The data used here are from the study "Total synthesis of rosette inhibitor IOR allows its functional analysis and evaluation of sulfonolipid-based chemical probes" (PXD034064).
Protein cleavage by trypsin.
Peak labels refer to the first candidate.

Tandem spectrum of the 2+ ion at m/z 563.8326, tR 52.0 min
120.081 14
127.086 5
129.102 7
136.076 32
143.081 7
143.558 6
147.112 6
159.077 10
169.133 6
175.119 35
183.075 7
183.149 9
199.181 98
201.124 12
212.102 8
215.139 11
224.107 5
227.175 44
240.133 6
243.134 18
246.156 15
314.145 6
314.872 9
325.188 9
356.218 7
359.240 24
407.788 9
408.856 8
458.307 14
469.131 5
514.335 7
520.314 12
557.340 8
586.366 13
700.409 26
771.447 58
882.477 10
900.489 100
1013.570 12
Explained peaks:
ion	m/z
y1	175.119
a2	199.181
int LE-CO	215.139
b2	227.175
int LE	243.134
y2	246.156
int ANQ	314.145
b3	356.218
y3	359.240
y4	458.307
y5	586.366
y6	700.409
y7	771.447
y8-H2O	882.477
y8	900.489
y9	1013.570
Peptide matches:
* LLEANQVLAR 99%
Modifications: none; Monoisotopic mass: 1125.6506 Da; Precursor mass error: +0.0 ppm; Protein: SET domain-containing protein (PTSG_06889, F2UF35); Position in protein: 751-760; Taxon: Salpingoeca rosetta; Observed mass: 1125.651 Da